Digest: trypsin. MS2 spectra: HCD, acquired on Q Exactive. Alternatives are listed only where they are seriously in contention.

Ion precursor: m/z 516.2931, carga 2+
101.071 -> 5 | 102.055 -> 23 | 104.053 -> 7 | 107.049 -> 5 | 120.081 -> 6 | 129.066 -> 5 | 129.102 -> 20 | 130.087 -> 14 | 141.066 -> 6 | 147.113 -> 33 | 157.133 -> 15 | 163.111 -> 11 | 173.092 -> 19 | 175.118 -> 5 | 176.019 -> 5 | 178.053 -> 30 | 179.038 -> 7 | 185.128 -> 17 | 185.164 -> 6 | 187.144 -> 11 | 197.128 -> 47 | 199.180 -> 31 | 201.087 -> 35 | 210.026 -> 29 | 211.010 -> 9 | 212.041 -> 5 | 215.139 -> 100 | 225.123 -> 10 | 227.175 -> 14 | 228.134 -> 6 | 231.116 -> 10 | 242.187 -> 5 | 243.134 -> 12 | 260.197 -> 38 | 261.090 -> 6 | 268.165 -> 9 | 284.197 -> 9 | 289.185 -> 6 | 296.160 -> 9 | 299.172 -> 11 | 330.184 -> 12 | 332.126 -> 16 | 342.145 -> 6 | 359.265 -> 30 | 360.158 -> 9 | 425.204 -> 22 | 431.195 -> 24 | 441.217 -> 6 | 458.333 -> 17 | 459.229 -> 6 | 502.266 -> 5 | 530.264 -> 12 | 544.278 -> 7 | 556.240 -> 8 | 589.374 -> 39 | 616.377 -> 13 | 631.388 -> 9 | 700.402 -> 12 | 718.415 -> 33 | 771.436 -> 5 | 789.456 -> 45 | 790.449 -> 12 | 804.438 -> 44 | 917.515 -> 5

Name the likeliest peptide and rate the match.
ELAEMVVLK [high, 99%]

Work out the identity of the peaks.
147.11 [y_1], 260.20 [y_2], 359.27 [y_3], 458.33 [y_4], 589.37 [y_5], 718.42 [y_6], 789.46 [y_7], 243.13 [b_2], 129.10 [y_1-18], 130.09 [y_1-17], 242.19 [y_2-18], 700.40 [y_6-18], 771.44 [y_7-18], 225.12 [b_2-18], 296.16 [b_3-18], 425.20 [b_4-18], 556.24 [b_5-18], 102.06 [a_1], 215.14 [a_2], 157.13 [LA-28 internal], 173.09 [AE-28 internal], 185.13 [LA internal], 201.09 [AE internal], 231.12 [MV internal], 261.09 [EM internal], 330.18 [MVV internal], 332.13 [AEM internal], 342.15 [EMV-18 internal], 360.16 [EMV internal], 431.20 [AEMV internal], 459.23 [EMVV internal], 104.05 [immonium M]

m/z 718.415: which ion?
m/z 718.415 = y_6; the last 6 residues (EMVVLK), charge 1+.

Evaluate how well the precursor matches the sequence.
A theoretical m/z of 516.2939 puts the error at -1.6 ppm.

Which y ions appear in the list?
y1, y2, y3, y4, y5, y6 and y7.